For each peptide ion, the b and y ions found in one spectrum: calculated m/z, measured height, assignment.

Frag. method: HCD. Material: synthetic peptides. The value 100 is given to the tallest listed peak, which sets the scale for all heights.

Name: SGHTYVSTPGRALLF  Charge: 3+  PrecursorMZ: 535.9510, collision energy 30
[166.086] 79.2 = y1
[279.170] 12.8 = y2
[282.120] 10.1 = b3
[323.153] 1.8 = b6 2+
[366.669] 1.8 = b7 2+
[383.167] 13.2 = b4
[387.237] 48.8 = y7 2+
[437.761] 1.7 = y8 2+
[546.231] 16.2 = b5
[572.281] 2.4 = b11 2+
[607.799] 10.7 = b12 2+
[645.299] 23.3 = b6
[664.341] 21.2 = b13 2+
[676.414] 10.4 = y6
[720.883] 11.1 = b14 2+
[732.331] 8.9 = b7
[773.467] 100.0 = y7
[833.379] 3.3 = b8
[874.515] 3.3 = y8
[961.547] 5.2 = y9

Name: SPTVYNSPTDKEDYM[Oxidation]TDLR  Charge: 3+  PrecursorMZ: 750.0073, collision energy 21
[175.119] 0.1 = y1
[185.092] 1.5 = b2
[286.140] 1.3 = b3
[288.203] 3.8 = y2
[385.208] 2.1 = b4
[403.230] 0.1 = y3
[407.692] 0.3 = y6 2+
[465.205] 0.2 = y7 2+
[504.278] 0.5 = y4
[548.271] 1.0 = b5
[593.774] 0.6 = y9 2+
[651.313] 0.6 = y5
[660.309] 0.6 = b12 2+
[662.314] 0.5 = b6
[717.823] 0.8 = b13 2+
[749.346] 0.5 = b7
[750.338] 100.0 = y12 2+
[793.854] 1.9 = y13 2+
[799.354] 0.2 = b14 2+
[814.376] 0.6 = y6
[850.875] 3.2 = y14 2+
[872.872] 0.2 = b15 2+
[923.396] 0.3 = b16 2+
[929.403] 0.4 = y7
[932.407] 8.1 = y15 2+
[947.447] 0.1 = b9
[980.909] 1.7 = b17 2+
[981.941] 2.6 = y16 2+
[1032.465] 2.6 = y17 2+
[1058.446] 0.3 = y8
[1062.474] 0.2 = b10

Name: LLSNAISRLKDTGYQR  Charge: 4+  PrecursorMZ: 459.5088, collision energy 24
[175.119] 0.6 = y1
[227.175] 9.2 = b2
[303.178] 0.5 = y2
[312.659] 0.5 = y5 2+
[314.207] 0.3 = b3
[408.555] 0.2 = y10 3+
[428.250] 0.3 = b4
[428.256] 0.3 = b8 2+
[434.220] 0.4 = y7 2+
[446.249] 1.0 = y11 3+
[466.241] 0.5 = y3
[469.928] 2.4 = y12 3+
[499.287] 0.6 = b5
[507.943] 5.8 = y13 3+
[523.262] 2.0 = y4
[536.953] 100.0 = y14 3+
[568.812] 0.8 = y9 2+
[574.648] 36.9 = y15 3+
[612.328] 11.1 = y10 2+
[624.310] 3.7 = y5
[668.870] 13.8 = y11 2+
[704.389] 17.1 = y12 2+
[739.337] 4.3 = y6
[761.410] 6.3 = y13 2+
[804.926] 3.7 = y14 2+
[855.505] 0.3 = b8
[867.432] 0.3 = y7
[980.516] 0.2 = y8

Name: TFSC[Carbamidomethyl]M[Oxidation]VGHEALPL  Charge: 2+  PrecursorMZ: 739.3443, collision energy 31
[132.102] 0.7 = y1
[229.155] 100.0 = y2
[249.123] 5.0 = b2
[336.155] 0.8 = b3
[342.239] 3.3 = y3
[496.186] 0.5 = b4
[533.210] 2.8 = b9 2+
[568.729] 3.3 = b10 2+
[742.290] 0.9 = b6
[936.370] 2.3 = b8
[1065.413] 5.1 = b9
[1136.450] 15.2 = b10
[1229.565] 1.4 = y11
[1249.534] 21.5 = b11

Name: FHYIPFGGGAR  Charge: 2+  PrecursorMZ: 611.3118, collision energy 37
[175.119] 8.2 = y1
[246.156] 0.6 = y2
[285.135] 100.0 = b2
[331.174] 0.7 = y7 2+
[360.199] 1.6 = y4
[417.220] 4.1 = y5
[448.198] 69.1 = b3
[537.778] 1.5 = y10 2+
[561.282] 1.2 = b4
[564.289] 3.3 = y6
[661.342] 98.9 = y7
[774.426] 34.9 = y8
[937.489] 68.2 = y9

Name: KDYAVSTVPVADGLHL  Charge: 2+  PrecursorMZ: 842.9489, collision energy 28
[244.129] 18.6 = b2
[269.161] 48.9 = y2
[382.245] 4.3 = y3
[407.193] 7.8 = b3
[439.266] 32.2 = y4
[478.230] 18.2 = b4
[554.293] 6.2 = y5
[577.298] 38.1 = b5
[625.330] 15.7 = y6
[664.330] 9.2 = b6
[765.378] 10.4 = b7
[821.452] 100.0 = y8
[864.446] 42.4 = b8
[920.520] 15.8 = y9
[1021.568] 15.2 = y10
[1108.600] 58.0 = y11
[1207.668] 17.1 = y12
[1246.631] 3.9 = b12
[1278.705] 6.5 = y13
[1416.737] 9.7 = b14

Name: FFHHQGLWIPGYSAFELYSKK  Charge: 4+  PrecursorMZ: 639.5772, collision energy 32
[147.113] 25.1 = y1
[275.208] 8.9 = y2
[362.240] 9.6 = y3
[377.675] 8.5 = b6 2+
[434.217] 15.0 = b7 2+
[463.906] 15.0 = y12 3+
[493.271] 10.6 = y8 2+
[525.303] 19.1 = y4
[527.256] 33.2 = b8 2+
[536.787] 8.3 = y9 2+
[583.798] 21.9 = b9 2+
[618.319] 8.4 = y10 2+
[646.830] 10.4 = y11 2+
[695.356] 100.0 = y12 2+
[754.342] 9.9 = b6
[767.430] 19.0 = y6
[867.426] 34.3 = b7
[914.498] 40.0 = y7
[985.535] 24.5 = y8
[1053.505] 19.3 = b8
[1072.567] 13.1 = y9
[1166.589] 19.0 = b9
[1235.631] 9.5 = y10

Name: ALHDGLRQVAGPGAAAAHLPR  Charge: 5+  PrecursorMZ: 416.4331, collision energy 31
[175.119] 37.2 = y1
[185.128] 10.6 = b2
[219.111] 5.3 = b4 2+
[255.145] 14.3 = b7 3+
[261.661] 31.6 = y4 2+
[272.172] 58.9 = y2
[297.180] 11.2 = y5 2+
[297.831] 7.6 = b8 3+
[320.851] 63.8 = y10 3+
[322.187] 30.5 = b3
[332.698] 30.5 = y6 2+
[368.217] 40.0 = y7 2+
[382.214] 15.4 = b7 2+
[385.256] 38.1 = y3
[403.735] 32.8 = y8 2+
[432.246] 91.8 = y9 2+
[437.214] 4.7 = b4
[446.243] 100.0 = b8 2+
[480.772] 22.0 = y10 2+
[491.280] 12.3 = y15 3+
[495.778] 66.0 = b9 2+
[509.283] 11.4 = y11 2+
[522.315] 42.8 = y4
[531.296] 21.0 = b10 2+
[559.807] 57.8 = b11 2+
[593.352] 32.7 = y5
[636.844] 8.3 = b13 2+
[658.365] 8.2 = y14 2+
[664.389] 24.4 = y6
[735.426] 26.6 = y7
[736.416] 11.9 = y15 2+
[806.463] 7.1 = y8
[863.485] 12.4 = y9
[891.480] 6.7 = b8

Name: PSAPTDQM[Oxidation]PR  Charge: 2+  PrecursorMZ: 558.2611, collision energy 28
[175.119] 3.5 = y1
[185.092] 21.8 = b2
[256.129] 40.2 = b3
[272.172] 5.5 = y2
[419.207] 3.3 = y3
[430.700] 47.3 = y7 2+
[466.219] 37.8 = y8 2+
[547.266] 16.9 = y4
[569.257] 9.2 = b6
[662.293] 6.8 = y5
[763.340] 10.1 = y6
[860.393] 100.0 = y7
[931.430] 21.7 = y8
[1018.462] 25.2 = y9

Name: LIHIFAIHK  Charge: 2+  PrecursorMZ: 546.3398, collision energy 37
[147.113] 36.1 = y1
[284.172] 78.5 = y2
[364.234] 100.0 = b3
[397.256] 14.2 = y3
[433.256] 89.8 = y7 2+
[468.293] 12.2 = y4
[477.318] 15.6 = b4
[489.798] 4.4 = y8 2+
[615.361] 77.4 = y5
[624.387] 9.3 = b5
[695.424] 36.3 = b6
[728.445] 55.5 = y6
[808.508] 8.1 = b7
[865.504] 31.7 = y7

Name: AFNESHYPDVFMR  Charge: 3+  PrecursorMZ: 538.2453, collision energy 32
[175.119] 12.8 = y1
[219.113] 12.3 = b2
[306.159] 4.4 = y2
[382.692] 6.7 = y6 2+
[453.228] 14.4 = y3
[464.223] 4.5 = y7 2+
[532.753] 13.9 = y8 2+
[552.296] 25.6 = y4
[576.269] 16.4 = y9 2+
[640.790] 10.6 = y10 2+
[667.323] 8.6 = y5
[686.289] 2.3 = b6
[697.812] 65.3 = y11 2+
[764.376] 100.0 = y6
[771.346] 14.6 = y12 2+
[849.353] 3.0 = b7
[927.439] 34.4 = y7
[1061.432] 2.5 = b9
[1064.498] 8.6 = y8
[1151.530] 6.7 = y9

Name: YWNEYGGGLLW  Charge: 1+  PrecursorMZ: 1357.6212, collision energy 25
[205.097] 1.3 = y1
[318.181] 10.9 = y2
[350.150] 9.8 = b2
[464.193] 11.8 = b3
[488.287] 1.5 = y4
[545.308] 1.8 = y5
[593.235] 38.0 = b4
[602.330] 19.5 = y6
[756.299] 25.4 = b5
[765.393] 36.1 = y7
[813.320] 15.4 = b6
[870.342] 12.1 = b7
[894.436] 9.5 = y8
[927.363] 35.2 = b8
[1008.479] 14.8 = y9
[1040.447] 100.0 = b9
[1153.531] 83.0 = b10
[1194.558] 2.4 = y10

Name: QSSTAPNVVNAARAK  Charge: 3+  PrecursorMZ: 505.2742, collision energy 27
[147.113] 1.9 = y1
[216.098] 4.3 = b2
[218.150] 0.6 = y2
[315.688] 4.5 = y6 2+
[365.222] 7.8 = y7 2+
[374.251] 0.6 = y3
[414.756] 1.5 = y8 2+
[445.288] 5.3 = y4
[471.778] 2.4 = y9 2+
[475.215] 2.0 = b5
[516.325] 10.2 = y5
[520.304] 100.0 = y10 2+
[555.823] 35.7 = y11 2+
[606.346] 14.5 = y12 2+
[630.368] 52.1 = y6
[649.862] 21.3 = y13 2+
[684.355] 0.8 = b14 2+
[686.310] 7.0 = b7
[693.378] 9.4 = y14 2+
[729.437] 23.1 = y7
[785.379] 3.5 = b8
[828.505] 3.7 = y8
[942.548] 2.8 = y9
[1039.601] 3.7 = y10

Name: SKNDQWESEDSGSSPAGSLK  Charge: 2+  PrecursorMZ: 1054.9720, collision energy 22
[216.134] 17.0 = b2
[404.250] 27.2 = y4
[445.204] 47.0 = b4
[572.340] 61.6 = y6
[573.263] 30.4 = b5
[659.372] 29.5 = y7
[746.404] 13.2 = y8
[759.342] 34.8 = b6
[803.426] 20.0 = y9
[888.385] 54.5 = b7
[890.458] 71.9 = y10
[947.409] 15.1 = y18 2+
[981.919] 21.8 = b19 2+
[1005.485] 52.2 = y11
[1011.456] 14.3 = y19 2+
[1104.459] 31.6 = b9
[1134.527] 17.6 = y12
[1219.486] 76.6 = b10
[1221.559] 100.0 = y13
[1350.602] 62.4 = y14
[1363.540] 16.2 = b12
[1536.681] 44.2 = y15
[1664.740] 29.4 = y16
[1849.747] 15.3 = b18
[1893.810] 13.6 = y18